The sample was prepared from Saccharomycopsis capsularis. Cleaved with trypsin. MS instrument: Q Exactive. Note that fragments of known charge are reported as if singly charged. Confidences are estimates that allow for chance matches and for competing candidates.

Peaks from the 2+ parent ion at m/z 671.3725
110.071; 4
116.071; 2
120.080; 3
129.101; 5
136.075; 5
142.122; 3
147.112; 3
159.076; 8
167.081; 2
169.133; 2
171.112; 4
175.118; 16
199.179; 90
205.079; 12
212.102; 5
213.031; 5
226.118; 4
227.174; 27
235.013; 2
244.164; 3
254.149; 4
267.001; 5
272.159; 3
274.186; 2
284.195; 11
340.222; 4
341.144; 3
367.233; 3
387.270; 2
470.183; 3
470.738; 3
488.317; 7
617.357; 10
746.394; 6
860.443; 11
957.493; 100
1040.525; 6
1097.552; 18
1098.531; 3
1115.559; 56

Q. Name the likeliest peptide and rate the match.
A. IIGTPNEETLVR
Confidence in the match: very high, 99%
Other contenders: none in contention

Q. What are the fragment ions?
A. 175.12 -> y1 | 274.19 -> y2 | 387.27 -> y3 | 488.32 -> y4 | 617.36 -> y5 | 746.39 -> y6 | 860.44 -> y7 | 957.49 -> y8 | 1115.56 -> y10 | 227.17 -> b2 | 284.20 -> b3 | 470.74 -> y8-NH3++ | 1040.53 -> y9-H2O | 1097.55 -> y10-H2O | 1098.53 -> y10-NH3 | 367.23 -> b4-H2O | 199.18 -> a2 | 159.08 -> int(GT) | 171.11 -> int(IG) | 212.10 -> int(PN) | 254.15 -> int(IGT-H2O) | 272.16 -> int(IGT) | 341.14 -> int(PNE) | 470.18 -> int(PNEE)

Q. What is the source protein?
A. Mitogen-activated protein kinase (DASC09_025020, A0AAV5QKN1, Saccharomycopsis crataegensis), residues 248 to 259.